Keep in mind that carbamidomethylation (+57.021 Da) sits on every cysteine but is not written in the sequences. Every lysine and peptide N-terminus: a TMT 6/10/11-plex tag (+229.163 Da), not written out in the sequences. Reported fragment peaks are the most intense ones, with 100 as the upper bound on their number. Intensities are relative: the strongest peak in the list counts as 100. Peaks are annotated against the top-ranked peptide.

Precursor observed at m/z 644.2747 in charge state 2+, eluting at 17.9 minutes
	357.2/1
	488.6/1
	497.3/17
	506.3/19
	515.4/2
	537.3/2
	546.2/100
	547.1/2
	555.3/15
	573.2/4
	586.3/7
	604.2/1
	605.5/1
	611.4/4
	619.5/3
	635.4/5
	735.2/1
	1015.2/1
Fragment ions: 635.4 [p-H2O++], 357.2 [y3-H3PO4]
Top hit: S[+79.9663]RS[+79.9663]IS[+79.9663]LR (0.85)
Modifications: phosphorylation on S1, phosphorylation on S3 and phosphorylation on S5
Molecular formula: C41[13C]4H86N14[15N]O22P3
Intensity explained: 3%
Backbone bonds with an ion: 0 of 6
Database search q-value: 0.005
Source protein: Serine/arginine-rich splicing factor 7 (SRSF7, Q16629)
Organism: Homo sapiens
Neutral mass: 1286.535 Da
Order taken from the database: S1-R7

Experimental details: Species: Homo sapiens. The digestion used trypsin. Measured on Orbitrap Fusion Lumos (CID). Fragment m/z values are accurate only to about 0.5.